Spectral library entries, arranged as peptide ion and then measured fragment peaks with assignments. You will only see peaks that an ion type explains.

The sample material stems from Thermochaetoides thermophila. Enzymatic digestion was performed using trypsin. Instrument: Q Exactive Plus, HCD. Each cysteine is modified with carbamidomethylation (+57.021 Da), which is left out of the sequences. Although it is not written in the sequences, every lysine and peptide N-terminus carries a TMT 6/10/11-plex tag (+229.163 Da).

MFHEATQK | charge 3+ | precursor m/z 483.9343
(102.055, 5) immonium E,(110.071, 71) immonium H,(173.092, 4) internal AT,(230.170, 29) intact tag,(244.157, 4) y2-17^2,(323.172, 63) b3^2,(333.215, 4) a1,(361.210, 22) b1,(376.275, 51) y1,(387.693, 65) b4^2,
(423.212, 26) b5^2,(464.730, 13) b6-18^2,(473.736, 3) b6^2,(477.931, 12) precursor-18^3,(480.283, 13) a2,(486.325, 3) y2-18,(487.306, 17) y2-17,(504.333, 43) y2,(508.278, 100) b2,(587.372, 4) y3-18,
(605.381, 58) y3,(617.343, 13) a3,(645.337, 44) b3,(658.408, 6) y4-18,(659.393, 3) y4-17,(676.418, 43) y4,(725.395, 4) precursor^2,(746.382, 2) a4,(774.381, 8) b4,(787.451, 5) y5-18,
(805.461, 12) y5,(845.417, 3) b5
Reliability: confident

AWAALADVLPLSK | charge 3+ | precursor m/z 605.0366
(115.086, 1) internal AA-28,(143.081, 3) internal AA,(159.091, 8) immonium W,(183.149, 11) internal LP-28,(185.128, 2) internal AL,(187.070, 1) internal AD,(211.143, 5) internal LP,(230.169, 7) intact tag,(256.165, 3) internal AAL,(298.174, 1) internal PLS,
(300.154, 6) internal LAD,(301.207, 3) b1,(328.219, 2) y4-18^2,(337.225, 15) y4^2,(371.191, 2) internal ALAD,(376.274, 17) y1,(393.766, 2) y5^2,(463.306, 34) y2,(487.282, 3) b2,(558.322, 10) b3,
(576.390, 17) y3,(629.359, 43) b4,(655.432, 2) y4-18,(673.443, 100) y4,(742.443, 20) b5,(786.529, 7) y5,(813.481, 9) b6,(928.507, 85) b7,(999.587, 3) a8,(1027.575, 23) b8,
(1140.658, 7) b9
Reliability: confident

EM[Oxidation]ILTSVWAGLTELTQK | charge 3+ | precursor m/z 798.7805
(159.091, 62) immonium W,(215.138, 7) internal LT,(230.169, 19) intact tag,(231.096, 9) internal TE,(258.123, 9) internal WA,(315.144, 20) internal WAG,(376.274, 64) y1,(487.306, 10) y2-17,(504.333, 65) y2,(605.380, 100) y3,
(619.329, 20) b3,(718.465, 51) y4,(732.417, 20) b4,(829.496, 9) y5-18,(833.463, 23) b5,(847.506, 39) y5,(902.482, 37) b6-18,(920.492, 31) b6,(930.543, 7) y6-18,(948.554, 59) y6,
(955.563, 8) b7-64,(991.567, 7) a7,(1001.554, 34) b7-18,(1019.561, 84) b7,(1100.648, 7) y8-18,(1118.657, 31) y8,(1177.638, 7) a8,(1189.703, 12) y9,(1205.632, 21) b8,(1276.676, 18) b9,
(1333.699, 22) b10,(1375.771, 5) y10
Reliability: confident

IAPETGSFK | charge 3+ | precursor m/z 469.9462
(117.066, 2) internal GS-28,(120.080, 22) immonium F,(145.060, 2) internal GS,(159.076, 3) internal TG,(199.107, 2) internal PE-28,(227.102, 3) internal PE,(230.170, 19) intact tag,(262.175, 5) y2^2,(315.258, 8) a1,(325.196, 6) y4-18^2,
(343.253, 20) b1,(376.275, 73) y1,(386.296, 4) a2,(414.290, 100) b2,(511.343, 2) b3,(523.343, 45) y2,(592.364, 2) y3-18,(610.375, 24) y3,(612.390, 16) a4,(640.385, 48) b4,
(649.386, 8) y4-18,(667.396, 24) y4,(713.437, 3) a5,(723.422, 2) b5-18,(741.433, 7) b5,(750.434, 5) y5-18,(768.444, 8) y5,(780.445, 3) b6-18,(798.455, 8) b6,(857.493, 2) a7,
(867.477, 7) b7-18,(885.487, 3) b7
Reliability: confident

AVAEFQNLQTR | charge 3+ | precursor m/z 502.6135
(101.071, 6) immonium Q,(102.055, 6) immonium E,(120.081, 87) immonium F,(158.092, 3) y1-17,(175.119, 12) y1,(200.139, 3) internal NL-28,(201.087, 2) internal AE,(228.134, 2) internal NL,(230.170, 5) intact tag,(242.150, 2) internal LQ,
(243.109, 2) internal QN,(259.140, 4) y2-17,(273.212, 3) a1,(276.134, 7) internal FQ,(276.166, 13) y2,(301.207, 13) b1,(356.193, 3) internal QNL,(371.204, 5) y6-18^2,(372.281, 5) a2,(386.215, 3) y3-18,
(387.198, 7) y3-17,(400.276, 34) b2,(404.225, 27) y3,(443.318, 4) a3,(471.313, 53) b3,(500.283, 1) y4-17,(517.309, 23) y4,(572.361, 13) a4,(582.346, 2) b4-18,(600.356, 100) b4,
(614.326, 8) y5-17,(631.352, 45) y5,(719.431, 4) a5,(729.414, 2) b5-18,(742.385, 16) y6-17,(747.425, 13) b5,(759.412, 13) y6,(875.484, 3) b6,(889.455, 2) y7-17,(906.482, 3) y7,
(989.529, 2) b7
Reliability: confident